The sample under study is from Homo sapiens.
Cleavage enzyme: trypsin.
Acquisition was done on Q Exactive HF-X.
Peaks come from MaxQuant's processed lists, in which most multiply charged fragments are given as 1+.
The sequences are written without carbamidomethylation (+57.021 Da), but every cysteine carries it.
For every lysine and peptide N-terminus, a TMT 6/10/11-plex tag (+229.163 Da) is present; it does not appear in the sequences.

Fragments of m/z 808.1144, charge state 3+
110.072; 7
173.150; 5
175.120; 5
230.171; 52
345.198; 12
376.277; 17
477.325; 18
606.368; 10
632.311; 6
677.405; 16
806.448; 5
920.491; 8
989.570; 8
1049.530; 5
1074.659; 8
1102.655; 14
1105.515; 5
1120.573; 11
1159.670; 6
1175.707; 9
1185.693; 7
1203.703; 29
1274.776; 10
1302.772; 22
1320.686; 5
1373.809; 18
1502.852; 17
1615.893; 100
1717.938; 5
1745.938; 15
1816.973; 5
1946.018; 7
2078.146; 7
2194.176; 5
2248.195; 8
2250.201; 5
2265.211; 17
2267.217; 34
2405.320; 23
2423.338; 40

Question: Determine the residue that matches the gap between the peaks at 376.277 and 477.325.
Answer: The separation is 101.048, consistent with threonine (T) at residue mass 101.048.

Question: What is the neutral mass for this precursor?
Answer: 2421.321 Da = 3 × (m/z − 1.00728).

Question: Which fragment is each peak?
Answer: 230.17: tag ion, 1203.70: b7, 1302.77: b8, 477.33: y2, 1373.81: b9, 1502.85: b10, 376.28: y1, 677.41: y4, 1745.94: b12, 1102.66: b6, 345.20: b1, 1120.57: y8, 606.37: y3, 1274.78: a8, 1175.71: a7, 920.49: y6, 989.57: b5, 1074.66: a6, 1946.02: b14, 1185.69: b7-18, 2078.15: y15, 632.31: b4, 1049.53: y7, 1816.97: b13, 806.45: y5, 1717.94: a12, 1320.69: y10

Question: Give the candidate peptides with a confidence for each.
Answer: {"DTGEKLTVAENEAETK": "firm, 99%"}

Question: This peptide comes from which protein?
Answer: Bifunctional glutamate/proline--tRNA ligase (EPRS1, P07814), residues 1385 to 1400.

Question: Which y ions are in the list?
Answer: y1, y2, y3, y4, y5, y6, y7, y8, y10 and y15.